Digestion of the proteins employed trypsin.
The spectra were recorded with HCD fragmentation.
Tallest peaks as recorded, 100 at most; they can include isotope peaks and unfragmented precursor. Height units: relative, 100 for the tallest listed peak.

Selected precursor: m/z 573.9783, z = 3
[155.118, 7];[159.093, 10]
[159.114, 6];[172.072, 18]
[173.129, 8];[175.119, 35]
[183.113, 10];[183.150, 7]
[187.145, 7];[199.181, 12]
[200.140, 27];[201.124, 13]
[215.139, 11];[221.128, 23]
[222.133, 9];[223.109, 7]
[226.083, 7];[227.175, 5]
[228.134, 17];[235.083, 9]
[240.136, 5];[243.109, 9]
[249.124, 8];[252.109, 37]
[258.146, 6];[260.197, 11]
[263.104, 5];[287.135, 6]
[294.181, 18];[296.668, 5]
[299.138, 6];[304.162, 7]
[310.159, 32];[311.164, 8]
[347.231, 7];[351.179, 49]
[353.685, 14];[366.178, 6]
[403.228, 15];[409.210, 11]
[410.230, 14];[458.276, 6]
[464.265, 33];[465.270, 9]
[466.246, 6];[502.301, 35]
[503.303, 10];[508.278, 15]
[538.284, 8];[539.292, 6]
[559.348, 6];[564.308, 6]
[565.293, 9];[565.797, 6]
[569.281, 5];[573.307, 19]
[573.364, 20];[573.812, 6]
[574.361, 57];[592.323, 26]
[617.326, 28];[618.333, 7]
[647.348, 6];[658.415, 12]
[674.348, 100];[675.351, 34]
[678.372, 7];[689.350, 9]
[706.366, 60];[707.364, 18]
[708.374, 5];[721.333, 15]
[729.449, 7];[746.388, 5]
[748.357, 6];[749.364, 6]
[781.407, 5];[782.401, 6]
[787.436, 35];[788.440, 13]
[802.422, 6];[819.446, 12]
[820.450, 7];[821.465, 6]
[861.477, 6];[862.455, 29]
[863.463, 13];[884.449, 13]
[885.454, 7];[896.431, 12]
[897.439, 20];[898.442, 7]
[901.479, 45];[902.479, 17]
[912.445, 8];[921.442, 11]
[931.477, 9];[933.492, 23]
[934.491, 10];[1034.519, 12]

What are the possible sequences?
NHVIQNLNIGDVVER, near certain

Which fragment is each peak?
674.348 y6 | 706.366 b6 | 351.179 b3 | 901.479 y8 | 252.109 b2 | 175.119 y1 | 502.301 y4 | 787.436 y7 | 675.351 y6 13C | 464.265 b4 | 617.326 y5 | 200.140 internal-NL-CO | 592.323 b5 | 933.492 b8 | 707.364 b6 13C | 902.479 y8 13C | 228.134 internal-NL | 403.228 y3 | 353.685 b6++ | 410.230 b7++ | 788.440 y7 13C | 884.449 y8-NH3 | 819.446 b7 | 934.491 b8 13C | 503.303 y4 13C | 465.270 b4 13C | 235.083 b2-NH3 | 243.109 internal-QN | 689.350 b6-NH3 | 885.454 y8-NH3 13C | 618.333 y5 13C | 678.372 a6 | 304.162 y2 | 820.450 b7 13C | 287.135 y2-NH3 | 802.422 b7-NH3 | 708.374 b6 13C2 | 296.668 b5++

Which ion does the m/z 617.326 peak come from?
That's y5 at m/z 617.326, in other words the last 5 residues (DVVER), charge 1+.

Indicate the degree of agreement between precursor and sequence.
By calculation the m/z is 573.9761, which means an error of +3.9 ppm.

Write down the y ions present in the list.
y1, y2, y3, y4, y5, y6, y7 and y8.

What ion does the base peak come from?
The m/z 674.348 peak is y6, meaning the last 6 residues (GDVVER), charge 1+.